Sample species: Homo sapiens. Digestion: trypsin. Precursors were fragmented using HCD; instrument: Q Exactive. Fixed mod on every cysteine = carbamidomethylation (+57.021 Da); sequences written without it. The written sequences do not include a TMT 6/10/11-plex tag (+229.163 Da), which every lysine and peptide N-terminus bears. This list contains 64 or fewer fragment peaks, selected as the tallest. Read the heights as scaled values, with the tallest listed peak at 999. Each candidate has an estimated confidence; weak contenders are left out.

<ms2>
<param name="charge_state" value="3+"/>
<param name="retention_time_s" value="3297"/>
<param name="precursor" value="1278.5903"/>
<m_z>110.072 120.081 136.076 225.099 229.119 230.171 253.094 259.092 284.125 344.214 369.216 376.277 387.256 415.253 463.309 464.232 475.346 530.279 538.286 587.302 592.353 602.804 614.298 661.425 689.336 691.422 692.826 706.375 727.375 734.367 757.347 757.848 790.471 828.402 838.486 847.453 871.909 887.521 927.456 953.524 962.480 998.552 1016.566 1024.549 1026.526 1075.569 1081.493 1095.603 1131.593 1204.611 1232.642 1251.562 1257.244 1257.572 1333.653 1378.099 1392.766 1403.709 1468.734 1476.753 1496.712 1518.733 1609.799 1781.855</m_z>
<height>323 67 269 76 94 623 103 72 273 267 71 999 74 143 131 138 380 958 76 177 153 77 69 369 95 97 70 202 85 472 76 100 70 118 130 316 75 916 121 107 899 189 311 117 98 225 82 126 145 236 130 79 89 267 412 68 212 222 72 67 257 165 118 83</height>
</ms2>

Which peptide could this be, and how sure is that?
NADGFIDLEEYIGDM(ox)YSHDGNTDEPEWVK
Conf.: very strong, 99%

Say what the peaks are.
376.277: y1
530.279: b3
887.521: y5
962.480: b7
230.171: intact tag
734.367: b5
1333.653: b10
475.346: y2
661.425: y3
110.072: immonium H
847.453: b6
1016.566: y6
136.076: immonium Y
344.214: b1
1496.712: b11
1204.611: b9
1075.569: b8
1403.709: y10
706.375: a5
998.552: y6-H2O
587.302: b4
1518.733: y11
1131.593: y7
415.253: b2
1232.642: y8
1609.799: b12
828.402: y12^2
253.094: HD internal
229.119: ID internal
1781.855: b14
225.099: SH internal
871.909: y13^2
387.256: a2
259.092: EE internal
790.471: y4
120.081: immonium F

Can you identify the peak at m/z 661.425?
m/z: 661.425 | Ion: y3 | Description: the last 3 residues (WVK), charge 1+

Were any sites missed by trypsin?
None were missed.

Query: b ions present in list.
b1, b2, b3, b4, b5, b6, b7, b8, b9, b10, b11, b12 and b14.

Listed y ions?
y1, y2, y3, y4, y5, y6, y7, y8, y10, y11, y12 and y13.